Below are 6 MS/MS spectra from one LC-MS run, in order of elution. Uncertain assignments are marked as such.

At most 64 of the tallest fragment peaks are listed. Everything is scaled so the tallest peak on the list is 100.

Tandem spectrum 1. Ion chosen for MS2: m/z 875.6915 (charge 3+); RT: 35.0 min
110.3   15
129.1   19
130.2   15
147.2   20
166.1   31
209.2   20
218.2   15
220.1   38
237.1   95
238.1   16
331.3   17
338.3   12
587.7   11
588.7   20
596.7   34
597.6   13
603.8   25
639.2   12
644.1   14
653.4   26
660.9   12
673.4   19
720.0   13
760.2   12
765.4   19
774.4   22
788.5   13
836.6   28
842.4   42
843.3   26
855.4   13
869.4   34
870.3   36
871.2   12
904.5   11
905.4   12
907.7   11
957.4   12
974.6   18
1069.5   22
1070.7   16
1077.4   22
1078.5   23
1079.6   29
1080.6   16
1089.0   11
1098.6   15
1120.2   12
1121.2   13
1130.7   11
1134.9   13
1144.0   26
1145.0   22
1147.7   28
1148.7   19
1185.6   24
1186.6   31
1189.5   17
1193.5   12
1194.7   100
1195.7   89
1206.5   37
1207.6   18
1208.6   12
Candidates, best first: unknown
Precursor neutral mass: 2624.053 Da

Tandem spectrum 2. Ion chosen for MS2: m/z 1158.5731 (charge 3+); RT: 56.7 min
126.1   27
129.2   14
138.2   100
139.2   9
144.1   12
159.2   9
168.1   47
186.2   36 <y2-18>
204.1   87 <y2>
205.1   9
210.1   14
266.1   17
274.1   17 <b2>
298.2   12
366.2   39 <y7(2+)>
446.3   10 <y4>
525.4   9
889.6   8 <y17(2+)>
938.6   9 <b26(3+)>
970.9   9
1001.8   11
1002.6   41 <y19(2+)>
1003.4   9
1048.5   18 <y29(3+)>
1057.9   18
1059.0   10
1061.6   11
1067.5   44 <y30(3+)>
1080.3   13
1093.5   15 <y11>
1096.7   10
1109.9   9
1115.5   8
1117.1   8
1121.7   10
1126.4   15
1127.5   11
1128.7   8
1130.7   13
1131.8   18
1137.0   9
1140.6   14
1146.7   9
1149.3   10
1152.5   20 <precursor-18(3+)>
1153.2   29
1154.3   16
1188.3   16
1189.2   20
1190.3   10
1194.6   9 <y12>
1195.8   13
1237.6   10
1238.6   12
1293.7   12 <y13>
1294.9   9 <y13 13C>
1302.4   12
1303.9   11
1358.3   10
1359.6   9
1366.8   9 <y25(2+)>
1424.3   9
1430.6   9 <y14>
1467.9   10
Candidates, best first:
- WSGPLSLQEVDEQPQ(+0.98)HPLHVTYAGAAVDELGK picked at isotope +1 (leaning)
- WSGPLSLQEVDEQ(+0.98)PQHPLHVTYAGAAVDELGK picked at isotope +1 (doubtful)
- WSGPLSLQEVDEQ(+0.98)PQ(+0.98)HPLHVTYAGAAVDELGK (doubtful)
Deamidation and a 13C precursor both add about 1 Da.
Precursor neutral mass: 3472.697 Da (M+1 peak)

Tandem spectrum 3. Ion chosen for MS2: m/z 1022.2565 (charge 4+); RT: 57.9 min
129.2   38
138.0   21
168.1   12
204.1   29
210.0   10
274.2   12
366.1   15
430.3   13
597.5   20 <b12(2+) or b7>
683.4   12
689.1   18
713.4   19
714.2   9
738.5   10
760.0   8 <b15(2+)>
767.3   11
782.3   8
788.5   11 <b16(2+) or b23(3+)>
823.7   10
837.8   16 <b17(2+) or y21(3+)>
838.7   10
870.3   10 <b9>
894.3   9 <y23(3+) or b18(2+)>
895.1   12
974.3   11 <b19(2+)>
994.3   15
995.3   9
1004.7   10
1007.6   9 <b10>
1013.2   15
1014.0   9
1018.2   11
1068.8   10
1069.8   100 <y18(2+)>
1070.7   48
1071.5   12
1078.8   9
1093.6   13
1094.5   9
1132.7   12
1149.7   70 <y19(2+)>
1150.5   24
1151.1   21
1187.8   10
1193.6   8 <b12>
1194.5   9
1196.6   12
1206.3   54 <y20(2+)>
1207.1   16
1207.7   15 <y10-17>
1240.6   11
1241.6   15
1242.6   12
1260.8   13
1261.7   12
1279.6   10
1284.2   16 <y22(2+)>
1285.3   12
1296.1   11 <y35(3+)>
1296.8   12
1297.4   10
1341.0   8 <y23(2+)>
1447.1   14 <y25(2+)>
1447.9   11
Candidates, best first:
- KAPDAGGC(+57.02)LHADPDLGVLC(+57.02)PTGC(+57.02)QLQEALLQQ(+0.98)ERPIR picked at isotope +1 (tentative)
- KAPDAGGC(+57.02)LHADPDLGVLC(+57.02)PTGC(+57.02)QLQEALLQ(+0.98)QERPIR picked at isotope +1 (doubtful)
Precursor neutral mass: 4084.997 Da (M+1 peak)

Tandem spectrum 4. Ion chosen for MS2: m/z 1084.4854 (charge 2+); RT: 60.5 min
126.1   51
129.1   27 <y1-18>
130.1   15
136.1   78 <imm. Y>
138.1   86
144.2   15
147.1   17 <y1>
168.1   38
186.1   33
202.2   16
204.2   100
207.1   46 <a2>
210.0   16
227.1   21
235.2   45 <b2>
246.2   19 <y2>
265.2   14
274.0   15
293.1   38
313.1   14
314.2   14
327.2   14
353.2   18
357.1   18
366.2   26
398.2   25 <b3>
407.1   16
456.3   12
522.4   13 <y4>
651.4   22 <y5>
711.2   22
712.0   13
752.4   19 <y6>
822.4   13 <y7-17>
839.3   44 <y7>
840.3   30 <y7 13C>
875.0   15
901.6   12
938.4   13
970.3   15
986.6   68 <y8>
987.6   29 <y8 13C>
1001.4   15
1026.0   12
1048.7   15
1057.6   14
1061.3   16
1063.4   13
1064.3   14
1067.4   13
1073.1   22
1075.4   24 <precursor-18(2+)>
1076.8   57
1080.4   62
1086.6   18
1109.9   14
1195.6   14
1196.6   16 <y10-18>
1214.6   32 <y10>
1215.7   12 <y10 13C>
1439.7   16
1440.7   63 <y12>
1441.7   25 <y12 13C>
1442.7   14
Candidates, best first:
- AYYENSPQ(+0.98)Q(+0.98)VFSTEFEVK (doubtful)
- AYYEN(+0.98)SPQQ(+0.98)VFSTEFEVK (doubtful)
- AYYEN(+0.98)SPQ(+0.98)QVFSTEFEVK (doubtful)
Positional isomers that this scan does not fully resolve.
Precursor neutral mass: 2166.956 Da

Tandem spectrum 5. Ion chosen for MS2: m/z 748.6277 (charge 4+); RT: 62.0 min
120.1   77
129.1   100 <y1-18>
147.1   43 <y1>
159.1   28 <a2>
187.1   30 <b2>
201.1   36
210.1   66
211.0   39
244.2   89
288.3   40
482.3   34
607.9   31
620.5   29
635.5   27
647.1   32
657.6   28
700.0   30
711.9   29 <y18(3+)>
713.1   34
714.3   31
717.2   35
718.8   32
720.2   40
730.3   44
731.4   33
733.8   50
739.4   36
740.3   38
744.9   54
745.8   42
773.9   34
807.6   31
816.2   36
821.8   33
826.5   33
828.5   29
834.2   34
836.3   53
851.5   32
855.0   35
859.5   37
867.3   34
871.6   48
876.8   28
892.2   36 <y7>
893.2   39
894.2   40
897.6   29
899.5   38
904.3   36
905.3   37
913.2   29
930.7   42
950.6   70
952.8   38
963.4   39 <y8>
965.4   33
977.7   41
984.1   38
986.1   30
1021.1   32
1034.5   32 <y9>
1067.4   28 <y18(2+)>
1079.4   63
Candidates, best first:
- ADQTVLTEDEKKELENLAAM(+15.99)DLELQK picked at isotope +1 (tentative)
Precursor neutral mass: 2990.482 Da (M+1 peak)

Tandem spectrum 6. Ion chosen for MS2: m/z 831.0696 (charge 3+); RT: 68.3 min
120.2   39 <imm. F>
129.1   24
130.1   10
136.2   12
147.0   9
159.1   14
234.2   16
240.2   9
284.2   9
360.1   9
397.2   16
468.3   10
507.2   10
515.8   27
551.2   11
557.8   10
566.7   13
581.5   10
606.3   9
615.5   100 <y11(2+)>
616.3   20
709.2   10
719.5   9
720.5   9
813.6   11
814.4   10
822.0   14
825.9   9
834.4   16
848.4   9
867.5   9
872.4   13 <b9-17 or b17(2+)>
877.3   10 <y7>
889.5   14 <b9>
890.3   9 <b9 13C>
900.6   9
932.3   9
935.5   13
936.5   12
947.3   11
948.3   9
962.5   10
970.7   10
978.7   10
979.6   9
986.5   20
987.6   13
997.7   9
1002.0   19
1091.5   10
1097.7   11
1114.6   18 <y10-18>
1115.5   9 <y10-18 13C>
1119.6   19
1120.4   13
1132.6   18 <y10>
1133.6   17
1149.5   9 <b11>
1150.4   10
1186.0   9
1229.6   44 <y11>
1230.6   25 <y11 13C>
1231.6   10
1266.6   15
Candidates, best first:
- SCDVESNPGIFLPPGTQAEFNLR (leaning)
Precursor neutral mass: 2490.187 Da

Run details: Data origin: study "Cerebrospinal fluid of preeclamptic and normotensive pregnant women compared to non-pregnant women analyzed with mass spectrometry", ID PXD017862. Source organism: Homo sapiens. Recorded for this sample: material: cerebrospinal fluid. Cleavage enzyme: trypsin. These are HCD spectra acquired on Orbitrap Fusion Lumos. Fragments were measured at unit resolution, so match them within 0.5 m/z.